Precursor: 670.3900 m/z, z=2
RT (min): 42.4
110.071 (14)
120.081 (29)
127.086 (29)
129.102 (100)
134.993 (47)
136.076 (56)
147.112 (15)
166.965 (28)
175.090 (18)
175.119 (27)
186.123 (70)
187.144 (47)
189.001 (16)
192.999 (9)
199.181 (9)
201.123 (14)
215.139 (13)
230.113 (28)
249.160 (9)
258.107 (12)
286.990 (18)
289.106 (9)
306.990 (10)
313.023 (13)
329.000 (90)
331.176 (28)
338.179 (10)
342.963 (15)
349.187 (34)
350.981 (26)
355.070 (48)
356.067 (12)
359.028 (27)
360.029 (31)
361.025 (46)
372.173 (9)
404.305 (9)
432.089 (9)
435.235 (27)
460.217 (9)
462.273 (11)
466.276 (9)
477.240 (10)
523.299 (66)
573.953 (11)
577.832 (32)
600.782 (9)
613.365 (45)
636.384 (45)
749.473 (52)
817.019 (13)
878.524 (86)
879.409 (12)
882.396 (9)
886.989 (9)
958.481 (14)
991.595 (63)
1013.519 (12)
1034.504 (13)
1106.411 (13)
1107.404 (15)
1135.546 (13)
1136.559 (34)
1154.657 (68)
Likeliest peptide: GKYLELLGYRK
How sure: high, 99%
Calculated monoisotopic mass: 1338.7660 Da; Error: -0.4 ppm; Backbone bonds with an ion: 8 of 10; Protein: Protein transport protein Sec31A (SEC31A, O94979); Protein's organism: Homo sapiens; Measured neutral mass: 1338.765 Da
Fragment ions: y1 147.112, y3 466.276, y4 523.299, y5 636.384, y6 749.473, y8 991.595, y9 1154.657, y9^2+ 577.832, b2 186.123, b3 349.187, b4 462.273, y1-18 129.102, b3-18 331.176, imm. Y 136.076

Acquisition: Origin (species): Homo sapiens. For digestion, trypsin was used. Which fragmentation method? HCD.